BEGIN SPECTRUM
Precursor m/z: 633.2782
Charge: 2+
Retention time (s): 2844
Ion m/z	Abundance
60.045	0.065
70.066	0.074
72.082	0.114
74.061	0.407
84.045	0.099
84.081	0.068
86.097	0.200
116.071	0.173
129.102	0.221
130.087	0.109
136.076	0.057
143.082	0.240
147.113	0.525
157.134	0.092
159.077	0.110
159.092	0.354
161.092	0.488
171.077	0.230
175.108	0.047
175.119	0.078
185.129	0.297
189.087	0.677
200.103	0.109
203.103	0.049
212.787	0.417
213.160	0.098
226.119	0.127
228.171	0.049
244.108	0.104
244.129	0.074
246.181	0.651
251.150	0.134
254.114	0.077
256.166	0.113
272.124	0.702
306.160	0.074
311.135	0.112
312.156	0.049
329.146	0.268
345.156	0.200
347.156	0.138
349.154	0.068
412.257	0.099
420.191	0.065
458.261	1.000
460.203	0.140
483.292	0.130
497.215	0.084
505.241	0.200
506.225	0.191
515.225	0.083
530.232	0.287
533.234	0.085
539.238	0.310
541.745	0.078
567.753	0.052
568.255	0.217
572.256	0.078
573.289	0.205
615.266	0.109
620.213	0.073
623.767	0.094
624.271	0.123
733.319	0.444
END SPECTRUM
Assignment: STTGWC[+57.0215]DPDVK 0.99
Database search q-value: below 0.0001
Protein: Carboxypeptidase (CNAG_01879, J9W1U6)
Protein positions: 87-97
Measured neutral mass: 1264.542 Da
Matched peaks: 60.05: a1, 70.07: immonium P, 72.08: immonium V, 74.06: immonium T, 84.08: immonium K-NH3, 129.10: y1-H2O, 130.09: y1-NH3, 147.11: y1, 159.08: int(TG), 159.09: immonium W, 161.09: a2, 171.08: b2-H2O, 175.11: int(TT-CO), 189.09: b2, 203.10: int(TT), 228.17: y2-H2O, 244.11: int(GW), 246.18: y2, 272.12: b3-H2O, 312.16: int(PDV), 329.15: b4-H2O, 345.16: int(TGW), 347.16: b4, 458.26: y4, 460.20: y7²⁺, 505.24: a5, 515.23: b5-H2O, 530.23: y9-H2O²⁺, 533.23: b5, 539.24: y9²⁺, 573.29: y5, 624.27: parent-H2O²⁺, 733.32: y6

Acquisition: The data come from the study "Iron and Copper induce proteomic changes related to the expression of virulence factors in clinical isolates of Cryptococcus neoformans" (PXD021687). Organism of origin: Cryptococcus neoformans VNI. Experimental condition: strain: clinical isolate 2807 (VNI); material: cytoplasmic protein extract of yeast cells; medium: minimal medium. Digestion of the proteins employed trypsin. Data were collected on Q Exactive HF.